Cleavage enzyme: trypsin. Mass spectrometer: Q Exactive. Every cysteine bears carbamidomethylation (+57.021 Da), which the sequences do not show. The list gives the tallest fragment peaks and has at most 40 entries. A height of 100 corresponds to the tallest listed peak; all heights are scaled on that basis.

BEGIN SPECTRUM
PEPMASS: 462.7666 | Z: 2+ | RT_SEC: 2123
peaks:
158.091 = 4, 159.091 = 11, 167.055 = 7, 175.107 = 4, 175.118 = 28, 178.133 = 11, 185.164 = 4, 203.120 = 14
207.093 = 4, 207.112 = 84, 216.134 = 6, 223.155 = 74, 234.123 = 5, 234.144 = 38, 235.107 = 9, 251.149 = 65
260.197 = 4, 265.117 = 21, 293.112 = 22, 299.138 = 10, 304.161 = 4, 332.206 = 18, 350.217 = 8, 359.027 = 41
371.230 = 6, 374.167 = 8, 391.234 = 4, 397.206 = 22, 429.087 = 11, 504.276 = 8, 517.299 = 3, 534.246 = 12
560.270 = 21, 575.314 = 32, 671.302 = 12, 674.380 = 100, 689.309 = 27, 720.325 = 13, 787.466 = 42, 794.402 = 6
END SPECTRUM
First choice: HLVAISER
Estimated confidence: confident, 99%
Modifications: none; Molecular formula: C40H69N13O12; Bond coverage: 6 of 7; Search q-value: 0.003; Precursor neutral mass: 923.519 Da
Ion assignments: y1 175.118; y2 304.161; y4 504.276; y5 575.314; y6 674.380; y7 787.466; b2 251.149; b3 350.217; y1-NH3 158.091; y3-NH3 374.167; b3-H2O 332.206; a2 223.155; int(VAIS) 371.230